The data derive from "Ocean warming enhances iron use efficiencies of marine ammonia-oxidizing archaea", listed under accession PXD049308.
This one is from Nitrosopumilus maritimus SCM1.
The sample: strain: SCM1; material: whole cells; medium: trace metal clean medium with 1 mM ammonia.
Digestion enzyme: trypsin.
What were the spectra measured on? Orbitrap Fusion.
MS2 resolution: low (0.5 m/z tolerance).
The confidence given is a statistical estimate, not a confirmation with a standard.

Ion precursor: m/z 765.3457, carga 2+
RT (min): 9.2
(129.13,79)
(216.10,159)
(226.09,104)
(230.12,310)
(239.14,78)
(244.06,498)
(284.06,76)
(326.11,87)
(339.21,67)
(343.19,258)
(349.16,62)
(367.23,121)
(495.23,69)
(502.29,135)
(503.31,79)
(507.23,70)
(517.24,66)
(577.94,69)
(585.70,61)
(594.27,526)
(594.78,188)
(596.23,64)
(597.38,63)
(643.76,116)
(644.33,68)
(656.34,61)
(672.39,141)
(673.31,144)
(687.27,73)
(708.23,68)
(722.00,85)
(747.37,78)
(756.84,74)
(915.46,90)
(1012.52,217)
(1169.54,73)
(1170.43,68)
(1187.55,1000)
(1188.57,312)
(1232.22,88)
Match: NEVPGTNHWTC(cam)SK
P(correct): 90%
Precursor mass error: +2.6 ppm
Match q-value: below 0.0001
Protein: DNA polymerase (Nmar_0948, A9A2D3)
Location: 520-532
Species: Nitrosopumilus maritimus
Peak assignments:
495.23: y4
517.24: y8 2+
1187.55: y10
594.27: y10 2+
643.76: y11 2+
708.23: y12 2+
244.06: b2
343.19: b3
129.13: y1-H2O
915.46: y7-NH3
1169.54: y10-H2O
226.09: b2-H2O
326.11: b3-NH3
216.10: a2
1188.57: y10 13C